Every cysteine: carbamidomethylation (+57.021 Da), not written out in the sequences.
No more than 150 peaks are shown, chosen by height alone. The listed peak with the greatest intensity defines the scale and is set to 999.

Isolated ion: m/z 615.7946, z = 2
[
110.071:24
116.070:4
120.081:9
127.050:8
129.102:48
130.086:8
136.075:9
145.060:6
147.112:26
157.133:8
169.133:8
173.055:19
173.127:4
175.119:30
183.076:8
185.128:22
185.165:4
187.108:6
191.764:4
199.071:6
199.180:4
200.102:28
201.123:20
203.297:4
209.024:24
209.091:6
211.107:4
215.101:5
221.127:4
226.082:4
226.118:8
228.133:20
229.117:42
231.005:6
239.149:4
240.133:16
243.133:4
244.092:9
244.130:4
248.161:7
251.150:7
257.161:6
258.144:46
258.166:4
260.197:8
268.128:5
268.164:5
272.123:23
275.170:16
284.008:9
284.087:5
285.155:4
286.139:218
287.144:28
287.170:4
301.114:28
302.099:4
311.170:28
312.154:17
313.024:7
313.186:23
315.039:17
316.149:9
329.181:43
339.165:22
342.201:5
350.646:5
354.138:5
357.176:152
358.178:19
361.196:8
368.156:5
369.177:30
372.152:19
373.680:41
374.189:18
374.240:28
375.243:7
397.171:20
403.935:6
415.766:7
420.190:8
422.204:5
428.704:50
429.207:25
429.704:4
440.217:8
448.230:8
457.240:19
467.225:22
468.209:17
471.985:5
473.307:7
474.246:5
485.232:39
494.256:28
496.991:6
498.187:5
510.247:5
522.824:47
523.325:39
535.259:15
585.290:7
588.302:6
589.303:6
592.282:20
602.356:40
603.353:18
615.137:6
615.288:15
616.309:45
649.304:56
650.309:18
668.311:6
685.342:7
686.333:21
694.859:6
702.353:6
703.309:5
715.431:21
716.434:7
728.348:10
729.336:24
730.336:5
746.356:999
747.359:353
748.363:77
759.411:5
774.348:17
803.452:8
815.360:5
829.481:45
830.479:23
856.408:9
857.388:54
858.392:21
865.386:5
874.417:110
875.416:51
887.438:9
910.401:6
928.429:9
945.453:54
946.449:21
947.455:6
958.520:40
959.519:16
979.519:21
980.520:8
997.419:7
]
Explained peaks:
175.119: y1
361.196: y2
448.230: y3
535.259: y4
592.282: y5
649.304: y6
746.356: y7
373.680: y7^2
874.417: y8
945.453: y9
173.055: b2
286.139: b3
357.176: b4
485.232: b5
316.149: y6-H2O^2
728.348: y7-H2O
729.336: y7-NH3
856.408: y8-H2O
857.388: y8-NH3
428.704: y8-H2O^2
928.429: y9-NH3
268.128: b3-H2O
339.165: b4-H2O
467.225: b5-H2O
468.209: b5-NH3
145.060: a2
258.144: a3
329.181: a4
457.240: a5
157.133: int(LA-CO)
185.128: int(LA)
200.102: int(AQ)
201.123: int(N(+0.98)L-CO)
226.118: int(QP)
229.117: int(N(+0.98)L)
313.186: int(LAQ)
287.144: b3 13C
358.178: b4 13C
429.207: y8-H2O^2 13C
650.309: y6 13C
730.336: y7-NH3 13C
747.359: y7 13C
748.363: y7 13C2
858.392: y8-NH3 13C
875.416: y8 13C
946.449: y9 13C
947.455: y9 13C2
Possible peptides:
#1 GN(+0.98)LAQPGGSSWR [secure, 99%]
PTMs: deamidation on N2; Chemical formula: C52H79N17O18; Mass error: -3.5 ppm; Share of listed intensity explained: 70%; Protein match: Zinc transporter ZIP11 (SLC39A11, Q8N1S5); Protein positions: 181-192; Species: Homo sapiens; Observed mass: 1229.575 Da; Order not shown by the fragments: G1-N2

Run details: The sample material stems from Homo sapiens. Enzyme used for proteolysis: trypsin. Fragmentation: HCD.